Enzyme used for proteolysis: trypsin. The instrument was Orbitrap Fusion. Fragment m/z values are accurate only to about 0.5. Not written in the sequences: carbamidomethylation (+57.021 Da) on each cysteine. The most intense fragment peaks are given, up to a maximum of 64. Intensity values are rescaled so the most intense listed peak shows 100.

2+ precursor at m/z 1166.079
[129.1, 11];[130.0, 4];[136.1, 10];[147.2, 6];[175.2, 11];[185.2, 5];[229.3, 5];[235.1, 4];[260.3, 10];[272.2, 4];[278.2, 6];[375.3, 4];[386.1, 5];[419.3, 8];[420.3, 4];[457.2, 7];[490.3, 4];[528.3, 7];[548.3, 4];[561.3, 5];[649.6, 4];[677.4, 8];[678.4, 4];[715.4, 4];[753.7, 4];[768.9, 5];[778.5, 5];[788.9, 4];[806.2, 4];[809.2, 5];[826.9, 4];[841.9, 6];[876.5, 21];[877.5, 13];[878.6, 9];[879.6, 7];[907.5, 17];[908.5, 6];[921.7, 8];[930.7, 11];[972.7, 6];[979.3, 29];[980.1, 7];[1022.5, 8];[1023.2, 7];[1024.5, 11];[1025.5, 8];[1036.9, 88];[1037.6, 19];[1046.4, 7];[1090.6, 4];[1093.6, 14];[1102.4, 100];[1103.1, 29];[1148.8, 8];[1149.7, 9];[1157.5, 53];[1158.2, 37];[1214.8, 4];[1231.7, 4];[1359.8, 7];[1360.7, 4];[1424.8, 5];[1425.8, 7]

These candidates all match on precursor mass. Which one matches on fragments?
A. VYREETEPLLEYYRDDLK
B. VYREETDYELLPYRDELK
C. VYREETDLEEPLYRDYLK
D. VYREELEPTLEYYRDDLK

A, sequence VYREETEPLLEYYRDDLK.

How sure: high
Annotated peaks:
129.1  y1-H2O
136.1  immonium Y
147.2  y1
235.1  a2
260.3  y2
375.3  y3
419.3  b3
490.3  y4
548.3  b4
649.6  a5
677.4  b5
678.4  b5 iso1
778.5  b6
907.5  b7
908.5  b7 iso1
972.7  y7
979.3  b15²⁺
1036.9  b16²⁺
1157.5  precursor-H2O²⁺
1214.8  y9
1359.8  b11
1360.7  b11 iso1
1424.8  y11